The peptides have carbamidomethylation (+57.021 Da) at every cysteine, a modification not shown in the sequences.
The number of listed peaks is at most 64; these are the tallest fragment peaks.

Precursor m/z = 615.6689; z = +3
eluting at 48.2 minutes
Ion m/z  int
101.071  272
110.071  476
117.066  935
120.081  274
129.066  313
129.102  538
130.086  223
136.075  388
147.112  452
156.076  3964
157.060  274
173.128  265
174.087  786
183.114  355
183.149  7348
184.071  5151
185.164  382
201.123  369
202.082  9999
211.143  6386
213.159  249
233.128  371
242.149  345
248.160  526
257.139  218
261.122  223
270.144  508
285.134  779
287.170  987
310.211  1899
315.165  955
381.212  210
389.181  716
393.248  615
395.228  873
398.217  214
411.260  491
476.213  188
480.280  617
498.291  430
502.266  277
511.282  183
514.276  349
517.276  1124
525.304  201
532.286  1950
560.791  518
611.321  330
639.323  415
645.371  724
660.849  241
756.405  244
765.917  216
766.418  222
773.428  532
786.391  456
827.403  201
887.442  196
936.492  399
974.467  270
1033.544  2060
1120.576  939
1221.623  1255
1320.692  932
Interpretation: (carb)-TGIPIVTSPYQIHFTK (strong)
Modifications: carbamylation on the N-terminus; Chemical formula: C86H133N21O24; Calculated mass: 1843.9832 Da; Precursor error: +0.9 ppm; Explained intensity: 89%; Bond coverage: 13 of 15; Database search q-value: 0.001; Protein: Complement C3 (C3, Q2UVX4); Neutral mass: 1843.985 Da
Fragment annotation: 101.07 is immonium Q; 110.07 is immonium H; 117.07 is a1; 120.08 is immonium F; 129.10 is y1-H2O; 130.09 is y1-NH3; 136.08 is immonium Y; 147.11 is y1; 173.13 is VT-CO internal; 174.09 is a2; 183.11 is VT-H2O internal; 183.15 is IP-CO internal; 184.07 is b2-H2O; 185.16 is IV-CO internal; 201.12 is VT internal; 202.08 is b2; 211.14 is IP internal; 213.16 is IV internal; 233.13 is PY-CO internal; 242.15 is QI internal; 248.16 is y2; 257.14 is HF-CO internal; 261.12 is PY internal; 285.13 is HF internal; 287.17 is a3; 310.21 is PIV internal; 315.17 is b3; 389.18 is PYQ internal; 395.23 is y3; 398.22 is IHF internal; 411.26 is PIVT internal; 476.21 is SPYQ internal; 498.29 is PIVTS internal; 502.27 is PYQI internal; 514.28 is y4-H2O; 517.28 is y8^2+; 525.30 is b5; 532.29 is y4; 560.79 is y9^2+; 611.32 is y10^2+; 639.32 is PYQIH internal; 645.37 is y5; 660.85 is y11^2+; 756.41 is y6-NH3; 765.92 is y13^2+; 766.42 is y13^2+ isotope; 773.43 is y6; 786.39 is PYQIHF internal; 936.49 is y7; 1033.54 is y8; 1120.58 is y9; 1221.62 is y10; 1320.69 is y11

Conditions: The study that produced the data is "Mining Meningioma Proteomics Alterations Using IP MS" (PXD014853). Sample from Homo sapiens. The sample: material: brain tumor tissue lysate; treatment: immunoprecipitation with anti-ANXA2 antibody; extract: ANXA2 immunoprecipitate, SDS-PAGE separated. The sample was digested using trypsin. The fragmentation method was HCD, and the measurements were made on Q Exactive.